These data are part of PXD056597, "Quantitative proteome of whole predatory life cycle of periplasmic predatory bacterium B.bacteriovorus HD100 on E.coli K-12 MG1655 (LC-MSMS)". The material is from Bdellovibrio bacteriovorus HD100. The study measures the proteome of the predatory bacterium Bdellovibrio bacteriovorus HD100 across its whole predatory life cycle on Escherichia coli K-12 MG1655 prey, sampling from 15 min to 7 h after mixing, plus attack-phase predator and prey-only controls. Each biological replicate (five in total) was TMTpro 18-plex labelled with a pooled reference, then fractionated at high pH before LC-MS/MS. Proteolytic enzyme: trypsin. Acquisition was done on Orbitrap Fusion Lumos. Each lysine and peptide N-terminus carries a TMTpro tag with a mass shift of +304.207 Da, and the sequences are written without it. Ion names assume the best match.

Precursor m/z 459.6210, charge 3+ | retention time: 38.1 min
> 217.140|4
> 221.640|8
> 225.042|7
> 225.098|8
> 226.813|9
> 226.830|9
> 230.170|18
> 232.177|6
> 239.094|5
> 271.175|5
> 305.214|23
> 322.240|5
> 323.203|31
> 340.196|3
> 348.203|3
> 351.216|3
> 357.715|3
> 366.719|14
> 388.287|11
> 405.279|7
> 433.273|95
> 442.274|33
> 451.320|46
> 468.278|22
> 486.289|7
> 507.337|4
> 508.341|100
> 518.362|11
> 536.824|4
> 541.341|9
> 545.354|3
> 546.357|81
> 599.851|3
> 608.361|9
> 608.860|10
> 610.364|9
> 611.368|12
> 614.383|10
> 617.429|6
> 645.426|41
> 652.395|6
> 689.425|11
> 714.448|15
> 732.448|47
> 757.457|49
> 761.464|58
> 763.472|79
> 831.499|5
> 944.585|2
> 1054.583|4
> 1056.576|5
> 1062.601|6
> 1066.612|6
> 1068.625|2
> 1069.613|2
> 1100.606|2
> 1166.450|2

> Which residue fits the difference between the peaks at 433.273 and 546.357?
The residue mass of leucine or isoleucine (L/I) is 113.084, which matches the gap of 113.084.

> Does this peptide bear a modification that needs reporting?
No, nothing to report.

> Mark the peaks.
451.32 y1, 508.34 y2, 323.20 y3 2+, 366.72 y4 2+, 831.50 y5, 944.59 y6, 433.27 b1, 546.36 b2, 645.43 b3, 357.72 y4-H2O 2+, 714.45 b4-H2O, 405.28 a1, 518.36 a2, 617.43 a3, 225.10 internal-SH, 305.21 tag ion

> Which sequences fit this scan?
QLVSHGK
Match probability: 99%

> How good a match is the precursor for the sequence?
Using the theoretical m/z of 459.6217, one obtains an error of -1.5 ppm.

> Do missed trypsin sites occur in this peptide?
None were missed.

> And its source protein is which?
Small ribosomal subunit protein uS4B (rpsD2, Q6MIP0), residues 115 to 121.

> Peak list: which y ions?
y1, y2, y3, y4, y5 and y6.